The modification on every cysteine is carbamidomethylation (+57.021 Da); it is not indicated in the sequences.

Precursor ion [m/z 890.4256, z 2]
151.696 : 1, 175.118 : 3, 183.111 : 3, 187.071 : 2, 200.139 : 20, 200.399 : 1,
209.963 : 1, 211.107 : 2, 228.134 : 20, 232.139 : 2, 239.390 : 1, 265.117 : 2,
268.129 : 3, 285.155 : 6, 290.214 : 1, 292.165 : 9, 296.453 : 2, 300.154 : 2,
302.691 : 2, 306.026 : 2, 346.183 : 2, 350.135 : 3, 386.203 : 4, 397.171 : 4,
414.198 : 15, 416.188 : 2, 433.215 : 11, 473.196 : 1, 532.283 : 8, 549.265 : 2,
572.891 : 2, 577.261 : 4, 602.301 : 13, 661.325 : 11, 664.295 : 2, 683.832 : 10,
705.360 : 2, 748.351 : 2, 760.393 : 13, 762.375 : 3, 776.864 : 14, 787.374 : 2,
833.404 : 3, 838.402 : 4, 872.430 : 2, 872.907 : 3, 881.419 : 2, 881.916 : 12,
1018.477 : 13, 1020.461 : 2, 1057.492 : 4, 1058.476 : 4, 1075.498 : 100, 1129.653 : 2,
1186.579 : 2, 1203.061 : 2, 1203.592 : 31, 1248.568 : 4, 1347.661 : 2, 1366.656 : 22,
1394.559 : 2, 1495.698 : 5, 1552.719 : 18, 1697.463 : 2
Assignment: NLGEYKGEEVEVSNGR
Reliability: 0.99
Could also be: none found
Mods: none
Calculated mass: 1778.8435 Da
Mass error: -3.9 ppm
Share of listed intensity explained: 90%
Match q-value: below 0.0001
Protein match: DNA topoisomerase 1 (topA, A5FIU3)
Position in protein: 646-661
Protein's organism: Flavobacterium johnsoniae
Interpreted peaks: y1 175.118, internal GE 187.071, a2 200.139, b2-17 211.107, b2 228.134, y2 232.139, b3-17 268.129, b3 285.155, internal YK 292.165, internal LGE 300.154, y3 346.183, internal GEY 350.135, a4 386.203, b4-17 397.171, b4 414.198, y4-17 416.188, y4 433.215, y5 532.283, a5 549.265, b5 577.261, y11^2 602.301, y6 661.325, y12^2 683.832, b6 705.360, y13^2 748.351, y7 760.393, b7 762.375, y14^2 776.864, y15^2 833.404, p-18^2 881.419, p-17^2 881.916, y9 1018.477, b9 1020.461, y10-18 1057.492, y10-17 1058.476, y10 1075.498, y11 1203.592, b11 1248.568, y12 1366.656, y13 1495.698, y14 1552.719

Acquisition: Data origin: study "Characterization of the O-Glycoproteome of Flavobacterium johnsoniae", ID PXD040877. This sample is of Flavobacterium johnsoniae UW101 origin. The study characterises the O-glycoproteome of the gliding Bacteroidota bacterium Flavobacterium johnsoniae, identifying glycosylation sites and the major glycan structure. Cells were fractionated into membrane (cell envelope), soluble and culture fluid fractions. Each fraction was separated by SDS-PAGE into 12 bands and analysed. The protease used was trypsin. The mass spectrometer was Orbitrap Fusion Lumos.